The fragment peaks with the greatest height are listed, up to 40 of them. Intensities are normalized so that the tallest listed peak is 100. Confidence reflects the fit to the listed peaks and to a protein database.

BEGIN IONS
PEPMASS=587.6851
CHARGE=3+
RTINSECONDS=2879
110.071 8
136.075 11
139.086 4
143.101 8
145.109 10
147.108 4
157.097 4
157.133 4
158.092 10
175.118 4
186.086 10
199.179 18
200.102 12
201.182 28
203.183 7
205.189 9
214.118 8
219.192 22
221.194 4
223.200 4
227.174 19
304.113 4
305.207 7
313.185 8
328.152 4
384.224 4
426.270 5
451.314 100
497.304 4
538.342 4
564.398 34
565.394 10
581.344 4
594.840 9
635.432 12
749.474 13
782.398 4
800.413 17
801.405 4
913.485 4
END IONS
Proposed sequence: ILAQATSDLVNAIK[iTRAQ8plex]
Match confidence: firm
Chemical formula: C71[13C]7H137N20[15N]O24
Fragment assignments: 158.09 (internal-NA-28) | 186.09 (internal-NA) | 199.18 (a2) | 200.10 (internal-AQ) | 214.12 (internal-VN) | 227.17 (b2) | 304.11 (internal-TSD) | 305.21 (cleaved tag) | 313.19 (internal-LAQ) | 384.22 (internal-LAQA) | 426.27 (b4) | 451.31 (y1) | 497.30 (b5) | 564.40 (y2) | 635.43 (y3) | 749.47 (y4) | 782.40 (b8-18) | 800.41 (b8) | 913.49 (b9)

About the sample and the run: Digestion of the proteins employed trypsin. For these measurements the instrument was Q Exactive.